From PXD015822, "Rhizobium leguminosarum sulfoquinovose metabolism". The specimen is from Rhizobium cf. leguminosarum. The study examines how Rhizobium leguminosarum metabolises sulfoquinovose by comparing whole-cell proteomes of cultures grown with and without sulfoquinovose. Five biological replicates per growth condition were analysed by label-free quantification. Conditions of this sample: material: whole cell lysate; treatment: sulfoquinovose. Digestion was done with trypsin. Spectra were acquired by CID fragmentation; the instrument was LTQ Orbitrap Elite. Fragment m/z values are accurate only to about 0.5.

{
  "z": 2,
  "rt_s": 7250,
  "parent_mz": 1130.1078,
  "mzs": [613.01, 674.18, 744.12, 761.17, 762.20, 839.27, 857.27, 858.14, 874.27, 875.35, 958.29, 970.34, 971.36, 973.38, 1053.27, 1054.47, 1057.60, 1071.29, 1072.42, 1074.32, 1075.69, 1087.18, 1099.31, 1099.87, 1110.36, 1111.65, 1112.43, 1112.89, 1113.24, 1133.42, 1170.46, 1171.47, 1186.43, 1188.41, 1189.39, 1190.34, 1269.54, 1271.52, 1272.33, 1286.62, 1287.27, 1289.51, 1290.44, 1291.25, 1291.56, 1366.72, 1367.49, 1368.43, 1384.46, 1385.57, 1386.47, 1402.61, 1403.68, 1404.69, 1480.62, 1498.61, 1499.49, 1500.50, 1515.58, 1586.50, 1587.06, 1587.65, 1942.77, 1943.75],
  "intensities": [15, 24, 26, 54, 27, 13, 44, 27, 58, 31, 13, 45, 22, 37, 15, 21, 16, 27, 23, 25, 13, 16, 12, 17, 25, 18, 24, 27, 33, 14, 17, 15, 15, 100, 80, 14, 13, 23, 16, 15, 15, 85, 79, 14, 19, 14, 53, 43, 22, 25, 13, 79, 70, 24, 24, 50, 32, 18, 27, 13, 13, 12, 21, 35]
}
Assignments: 674.18 [y6+], 744.12 [b7+], 761.17 [y7+], 762.20 [y7+ isotope], 839.27 [b8-H2O+], 857.27 [b8+], 858.14 [b8+ isotope], 874.27 [y8+], 875.35 [y8+ isotope], 970.34 [b9+], 971.36 [b9+ isotope], 973.38 [y9+], 1053.27 [b10-H2O+], 1071.29 [b10+], 1072.42 [b10+ isotope], 1074.32 [y10+], 1110.36 [b11-H2O+], 1170.46 [y12-H2O+], 1171.47 [y12-H2O+ isotope], 1188.41 [y12+], 1189.39 [y12+ isotope], 1271.52 [y13-H2O+], 1272.33 [y13-H2O+ isotope], 1289.51 [y13+], 1290.44 [y13+ isotope], 1367.49 [b14-H2O+], 1368.43 [b14-H2O+ isotope], 1385.57 [b14+], 1386.47 [b14+ isotope], 1402.61 [y14+], 1403.68 [y14+ isotope], 1480.62 [b15-H2O+], 1498.61 [b15+], 1499.49 [b15+ isotope], 1515.58 [y15+], 1942.77 [b19+], 1943.75 [y19+]
Call: AMLEDIAILTGGTVISEDLGIK
Probability: 0.99
Explained intensity: 75%
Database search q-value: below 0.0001
Observed mass: 2258.201 Da